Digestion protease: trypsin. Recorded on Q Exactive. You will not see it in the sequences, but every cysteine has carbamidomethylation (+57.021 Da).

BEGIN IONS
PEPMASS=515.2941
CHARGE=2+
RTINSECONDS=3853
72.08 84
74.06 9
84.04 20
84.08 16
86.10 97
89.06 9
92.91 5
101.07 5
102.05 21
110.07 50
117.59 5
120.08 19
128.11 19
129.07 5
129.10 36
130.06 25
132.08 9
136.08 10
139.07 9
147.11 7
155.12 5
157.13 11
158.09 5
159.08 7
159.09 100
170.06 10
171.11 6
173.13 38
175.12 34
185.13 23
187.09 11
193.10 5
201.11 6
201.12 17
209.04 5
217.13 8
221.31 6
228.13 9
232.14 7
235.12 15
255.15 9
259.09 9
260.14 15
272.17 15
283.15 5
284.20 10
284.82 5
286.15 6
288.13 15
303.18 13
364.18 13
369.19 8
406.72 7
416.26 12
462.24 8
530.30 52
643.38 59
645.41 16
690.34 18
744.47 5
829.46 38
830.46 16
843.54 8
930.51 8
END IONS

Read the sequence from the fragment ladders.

With a charge of 2+, the precursor at m/z 515.2941 amounts to 1028.574 Da as a neutral molecule.

y series, C-terminal end first, starting from the mass of water plus a proton (19.018):
y1 175.12: +156.10 = R
y2 232.14: +57.02 = G
y3 303.18: +71.04 = A
y4 416.26: +113.08 = L/I
y5 530.30: +114.04 = N
y6 643.38: +113.08 = L/I
y7 829.46: +186.08 = W
y8 930.51: +101.05 = T
Interval from the last y ion to the full peptide (MH+): 99.07 = V

With a calculated mass of 1028.577 Da, VTWLNLAGR is the matched peptide. Caveat: nothing in these steps tells L from I.

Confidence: almost certain
What each peak is: 72.08 -> imm. V | 74.06 -> imm. T | 86.10 -> imm. L/I | 101.07 -> AG-CO internal | 129.07 -> AG internal | 157.13 -> LA-CO internal | 158.09 -> y1-NH3 | 159.09 -> imm. W | 173.13 -> a2 | 175.12 -> y1 | 185.13 -> LA internal | 201.12 -> b2 | 228.13 -> LN internal | 232.14 -> y2 | 260.14 -> TW-CO internal | 286.15 -> y3-NH3 | 288.13 -> TW internal | 303.18 -> y3 | 369.19 -> b3-H2O | 406.72 -> y7-NH3++ | 416.26 -> y4 | 530.30 -> y5 | 643.38 -> y6 | 829.46 -> y7 | 930.51 -> y8